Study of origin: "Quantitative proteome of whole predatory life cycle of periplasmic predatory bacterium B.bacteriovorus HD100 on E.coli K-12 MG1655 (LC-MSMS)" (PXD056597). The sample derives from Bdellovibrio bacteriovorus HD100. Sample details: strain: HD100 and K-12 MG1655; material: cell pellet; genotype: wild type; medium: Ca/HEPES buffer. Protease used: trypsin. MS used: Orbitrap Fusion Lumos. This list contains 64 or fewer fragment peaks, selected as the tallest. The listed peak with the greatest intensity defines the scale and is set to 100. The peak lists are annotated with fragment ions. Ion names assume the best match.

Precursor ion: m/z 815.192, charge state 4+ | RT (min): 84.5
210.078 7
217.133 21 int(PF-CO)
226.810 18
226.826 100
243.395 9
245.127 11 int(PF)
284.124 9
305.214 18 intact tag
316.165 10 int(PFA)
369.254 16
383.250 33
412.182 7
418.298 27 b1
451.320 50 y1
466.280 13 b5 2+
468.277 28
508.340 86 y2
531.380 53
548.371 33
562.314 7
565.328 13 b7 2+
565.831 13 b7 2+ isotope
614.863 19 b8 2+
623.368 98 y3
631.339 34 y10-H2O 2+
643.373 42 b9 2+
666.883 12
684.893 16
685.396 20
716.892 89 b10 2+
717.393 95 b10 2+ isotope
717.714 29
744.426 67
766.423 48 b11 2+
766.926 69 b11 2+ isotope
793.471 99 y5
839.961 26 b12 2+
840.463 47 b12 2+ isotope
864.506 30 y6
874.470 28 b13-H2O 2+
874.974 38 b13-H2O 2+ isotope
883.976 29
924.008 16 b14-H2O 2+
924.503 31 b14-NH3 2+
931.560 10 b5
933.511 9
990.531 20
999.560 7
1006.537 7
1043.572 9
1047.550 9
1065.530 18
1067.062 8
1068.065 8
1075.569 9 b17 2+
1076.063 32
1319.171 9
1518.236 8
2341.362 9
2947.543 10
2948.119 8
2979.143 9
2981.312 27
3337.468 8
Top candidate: [TMTpro]-IRVEEPTVGM[Oxidation]VFSVNNGPFAGLDGK[TMTpro]
Chance of being right: 99%
Mods: a TMTpro tag on the N-terminus, oxidation on M10 and a TMTpro tag on K25 | Formula: C133[13C]14H235N33[15N]4O43S | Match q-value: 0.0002